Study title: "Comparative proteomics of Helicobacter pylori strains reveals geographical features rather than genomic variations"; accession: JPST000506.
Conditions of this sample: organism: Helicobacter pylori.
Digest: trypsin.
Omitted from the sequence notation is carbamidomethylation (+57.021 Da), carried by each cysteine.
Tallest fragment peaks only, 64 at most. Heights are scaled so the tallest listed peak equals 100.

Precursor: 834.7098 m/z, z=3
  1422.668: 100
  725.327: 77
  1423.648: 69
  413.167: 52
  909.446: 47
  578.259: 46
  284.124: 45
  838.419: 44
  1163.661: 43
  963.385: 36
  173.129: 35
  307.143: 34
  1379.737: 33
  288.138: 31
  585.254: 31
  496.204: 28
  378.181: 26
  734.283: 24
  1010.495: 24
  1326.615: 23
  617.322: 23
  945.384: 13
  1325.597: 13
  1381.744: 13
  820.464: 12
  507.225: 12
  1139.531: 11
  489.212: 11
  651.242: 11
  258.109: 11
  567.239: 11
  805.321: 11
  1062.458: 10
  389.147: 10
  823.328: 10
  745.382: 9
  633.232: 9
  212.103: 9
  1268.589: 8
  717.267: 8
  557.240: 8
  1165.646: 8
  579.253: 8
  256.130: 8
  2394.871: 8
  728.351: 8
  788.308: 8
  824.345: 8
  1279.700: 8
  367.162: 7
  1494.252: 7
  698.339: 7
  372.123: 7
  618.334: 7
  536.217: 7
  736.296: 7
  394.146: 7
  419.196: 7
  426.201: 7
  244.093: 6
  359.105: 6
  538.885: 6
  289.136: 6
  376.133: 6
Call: QEMFDTAASVPGEETAIFAEACK, almost certain, 99%
Modifications: only the fixed ones
Elemental formula: C107H164N26O39S2
Mass error: -0.6 ppm
Share of listed intensity explained: 61%
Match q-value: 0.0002
Protein: Aliphatic amidase (amiE, O25067)
Position in protein: 70-92
Taxon: Helicobacter pylori
Neutral mass: 2501.108 Da
Annotation:
  1422.67 y13+
  725.33 y6+
  413.17 int. PGEE
  909.45 y8+
  578.26 y5+
  284.12 int. PGE
  838.42 y7+
  963.39 b9-H2O+
  307.14 y2+
  585.25 int. PGEETA
  378.18 y3+
  734.28 b6-H2O+
  1010.50 y9+
  1325.60 y12+
  507.23 y4+
  1139.53 y10+
  489.21 y4-H2O+
  651.24 b5+
  258.11 b2+
  805.32 b7-H2O+
  1062.46 b10-H2O+
  389.15 b3+
  823.33 b7+
  633.23 b5-H2O+
  1268.59 y11+
  579.25 y5+ isotope
  824.35 b7+ isotope
  372.12 b3-NH3+
  536.22 b4+
  394.15 int. MFD
  419.20 int. FAEA
  289.14 y2-H2O+